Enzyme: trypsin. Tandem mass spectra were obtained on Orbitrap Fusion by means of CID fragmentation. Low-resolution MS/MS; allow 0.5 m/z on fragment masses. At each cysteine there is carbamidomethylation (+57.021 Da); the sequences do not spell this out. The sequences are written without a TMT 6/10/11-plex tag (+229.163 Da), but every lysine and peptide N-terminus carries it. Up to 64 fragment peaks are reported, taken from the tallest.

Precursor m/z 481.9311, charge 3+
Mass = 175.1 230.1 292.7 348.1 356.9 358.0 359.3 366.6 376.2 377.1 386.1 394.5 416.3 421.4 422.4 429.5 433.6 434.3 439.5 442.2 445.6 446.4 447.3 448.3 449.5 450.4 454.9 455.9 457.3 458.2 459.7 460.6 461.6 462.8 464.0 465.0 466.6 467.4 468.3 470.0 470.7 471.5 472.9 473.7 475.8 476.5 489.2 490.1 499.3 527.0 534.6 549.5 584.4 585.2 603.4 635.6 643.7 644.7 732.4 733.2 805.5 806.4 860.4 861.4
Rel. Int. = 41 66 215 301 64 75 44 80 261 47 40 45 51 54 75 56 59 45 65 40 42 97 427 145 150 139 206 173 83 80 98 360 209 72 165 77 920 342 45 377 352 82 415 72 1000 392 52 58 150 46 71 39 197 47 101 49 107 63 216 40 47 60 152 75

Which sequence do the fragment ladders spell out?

With m/z 481.9311 and charge 3+, the precursor has a neutral mass of 1442.771 Da.

y series from the C-terminal end, starting value H2O + H+ (19.018):
y1 376.2: +357.2 = K(+229.16)
y2 447.3: +71.1 = A
y3 584.4: +137.1 = H
Remainder from the last y ion to MH+: 859.4 = residues not identified by this step

Here is the b series, read from the N-terminus and starting from a proton (1.007):
b2 489.2: +488.2 = a gap that could be C(+57.02) + V, or M + Q, after taking off the terminal +229.16
b3 603.4: +114.2 = N
b4 732.4: +129.0 = E
b5 860.4: +128.0 = Q
Gap from the last b ion to MH+ - H2O: 565.4 = residues not identified by this step

What the steps support is (488.2 Da)NEQHAK; they leave the rest open.

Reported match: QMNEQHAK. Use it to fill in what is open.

(+229.16)-QM accounts for the 488.2 gap (calc. 488.262).
The whole peptide comes to 1442.771 Da, against 1442.771 measured.

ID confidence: 99%
Interpreted peaks:
| m/z | ion |
|---|---|
| 292.7 | y3 2+ |
| 359.3 | y1-NH3 |
| 376.2 | y1 |
| 377.1 | y1 isotope |
| 421.4 | y5 2+ |
| 447.3 | y2 |
| 448.3 | y2 isotope |
| 475.8 | precursor-H2O 3+ |
| 489.2 | b2 |
| 499.3 | b6 2+ |
| 584.4 | y3 |
| 585.2 | y3 isotope |
| 603.4 | b3 |
| 732.4 | b4 |
| 733.2 | b4 isotope |
| 860.4 | b5 |
| 861.4 | b5 isotope |